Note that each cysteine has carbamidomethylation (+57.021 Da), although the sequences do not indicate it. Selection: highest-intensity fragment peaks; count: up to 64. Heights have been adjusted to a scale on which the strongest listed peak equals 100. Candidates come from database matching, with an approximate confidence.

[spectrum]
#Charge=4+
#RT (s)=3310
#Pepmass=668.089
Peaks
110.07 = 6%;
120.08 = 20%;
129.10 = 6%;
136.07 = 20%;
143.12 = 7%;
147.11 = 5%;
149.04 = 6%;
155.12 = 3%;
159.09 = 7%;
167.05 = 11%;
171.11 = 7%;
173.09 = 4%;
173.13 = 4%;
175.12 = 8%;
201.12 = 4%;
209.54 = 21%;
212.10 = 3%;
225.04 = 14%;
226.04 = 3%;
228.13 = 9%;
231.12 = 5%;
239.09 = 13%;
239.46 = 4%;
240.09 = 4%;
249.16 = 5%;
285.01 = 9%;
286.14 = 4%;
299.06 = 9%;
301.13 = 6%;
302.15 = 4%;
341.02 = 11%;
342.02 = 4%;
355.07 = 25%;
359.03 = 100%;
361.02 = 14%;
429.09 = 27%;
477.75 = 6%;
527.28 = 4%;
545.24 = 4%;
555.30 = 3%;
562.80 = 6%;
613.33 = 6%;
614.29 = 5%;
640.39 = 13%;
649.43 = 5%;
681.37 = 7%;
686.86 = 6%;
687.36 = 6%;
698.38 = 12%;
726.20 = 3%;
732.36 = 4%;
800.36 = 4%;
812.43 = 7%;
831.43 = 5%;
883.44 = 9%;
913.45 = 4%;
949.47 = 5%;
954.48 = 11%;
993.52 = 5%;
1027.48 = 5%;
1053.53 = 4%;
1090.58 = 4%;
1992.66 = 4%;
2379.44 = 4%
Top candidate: FPHYPLEADNIFTAVAAMHQQLR, probability 90%
Molecular formula: C122H181N33O33S
Calculated monoisotopic mass: 2668.3220 Da
Bond coverage: 10 of 22
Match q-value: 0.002
Precursor neutral mass: 2668.327 Da
Fragment ions: 175.12 [y1], 681.37 [y5], 812.43 [y6], 883.44 [y7], 954.48 [y8], 477.75 [y8^2], 527.28 [y9^2], 562.80 [y10^2], 613.33 [y11^2], 686.86 [y12^2], 545.24 [b4], 949.47 [y17-NH3^2], 800.36 [b14-NH3^2], 110.07 [immonium H], 120.08 [immonium F], 136.07 [immonium Y]

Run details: Digestion of the proteins employed trypsin. Run on Q Exactive HF-X.